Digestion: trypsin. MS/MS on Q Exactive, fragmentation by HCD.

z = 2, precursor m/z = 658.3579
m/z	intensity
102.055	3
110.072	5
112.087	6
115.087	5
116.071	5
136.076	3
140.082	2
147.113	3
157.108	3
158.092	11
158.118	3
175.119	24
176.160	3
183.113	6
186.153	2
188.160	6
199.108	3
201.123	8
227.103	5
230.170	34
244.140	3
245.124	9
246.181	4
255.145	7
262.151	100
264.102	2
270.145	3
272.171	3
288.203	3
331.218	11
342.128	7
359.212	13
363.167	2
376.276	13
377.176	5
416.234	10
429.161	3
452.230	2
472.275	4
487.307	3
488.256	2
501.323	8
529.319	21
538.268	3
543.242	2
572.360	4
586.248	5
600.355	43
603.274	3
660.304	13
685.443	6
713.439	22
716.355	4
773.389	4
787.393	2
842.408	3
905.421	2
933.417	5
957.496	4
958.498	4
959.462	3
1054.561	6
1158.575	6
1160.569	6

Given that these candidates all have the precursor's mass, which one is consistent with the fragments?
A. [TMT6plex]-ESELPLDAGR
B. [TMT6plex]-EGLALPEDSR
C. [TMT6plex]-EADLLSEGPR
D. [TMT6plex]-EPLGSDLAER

Option B: [TMT6plex]-EGLALPEDSR.

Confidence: 99%
Identified fragments: 102.055 = immonium E, 112.087 = immonium R-NH3, 157.108 = y(1)-H2O, 158.092 = y(1)-NH3, 175.119 = y(1), 199.108 = PE-CO internal, 227.103 = PE internal, 230.170 = intact tag, 244.140 = y(2)-H2O, 245.124 = y(2)-NH3, 262.151 = y(2), 331.218 = a(1), 342.128 = PED internal, 359.212 = b(1), 377.176 = y(3), 416.234 = b(2), 429.161 = PEDS internal, 501.323 = a(3), 529.319 = b(3), 572.360 = a(4), 586.248 = y(5)-NH3, 600.355 = b(4), 603.274 = y(5), 685.443 = a(5), 713.439 = b(5), 716.355 = y(6), 787.393 = y(7), 957.496 = y(9), 958.498 = y(9) 13C, 1054.561 = b(8)